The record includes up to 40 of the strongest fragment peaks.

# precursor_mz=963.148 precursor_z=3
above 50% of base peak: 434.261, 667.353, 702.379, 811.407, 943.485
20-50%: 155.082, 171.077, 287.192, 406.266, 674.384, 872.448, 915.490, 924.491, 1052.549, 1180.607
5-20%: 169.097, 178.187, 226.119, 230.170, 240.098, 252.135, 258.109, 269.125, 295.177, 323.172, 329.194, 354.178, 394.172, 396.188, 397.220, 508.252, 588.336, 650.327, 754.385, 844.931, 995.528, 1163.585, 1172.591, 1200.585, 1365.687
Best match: [TMT6plex]-GFPGNP[Oxidation]GAP[Oxidation]GSPGPAGQQGAIGSP[Oxidation]GPAGPR, probability 0.65 / something unlisted, probability 0.35
Assignments: 702.38: b(5), 811.41: y(9), 434.26: b(2), 943.49: b(8), 667.35: y(7), 1052.55: y(12), 915.49: a(8), 872.45: b(7), 406.27: a(2), 924.49: y(10), 171.08: internal-P[Oxidation]G, 674.38: a(5), 1180.61: y(13), 287.19: b(1), 155.08: internal-PG, 588.34: b(4), 323.17: internal-PGPA, 258.11: internal-P[Oxidation]GS, 754.39: y(8), 650.33: y(7)-NH3, 1200.59: b(11), 1365.69: y(15), 995.53: y(11), 230.17: tag ion, 240.10: internal-P[Oxidation]GS-H2O, 329.19: y(3), 508.25: internal-PGPAGQ, 354.18: internal-PAGQ, 226.12: internal-GPA, 252.14: internal-PGP, 1172.59: a(11), 396.19: internal-P[Oxidation]GPAG, 1163.59: y(13)-NH3, 169.10: internal-PA, 269.13: internal-PGN

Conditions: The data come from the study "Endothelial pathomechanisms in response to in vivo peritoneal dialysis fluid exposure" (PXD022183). Biological source: Homo sapiens. The study examines how exposure to conventional glucose-based peritoneal dialysis fluid changes the proteome of peritoneal vascular endothelium. Omental arterioles were micro-dissected from biopsies of children on peritoneal dialysis and of age-matched controls with normal renal function, then compared by TMT multiplexed proteomics; a parallel in vitro endothelial cell model tested dialysis fluid with and without alanyl-glutamine. The digesting enzyme was trypsin. Fragmentation: HCD; instrument: Q Exactive.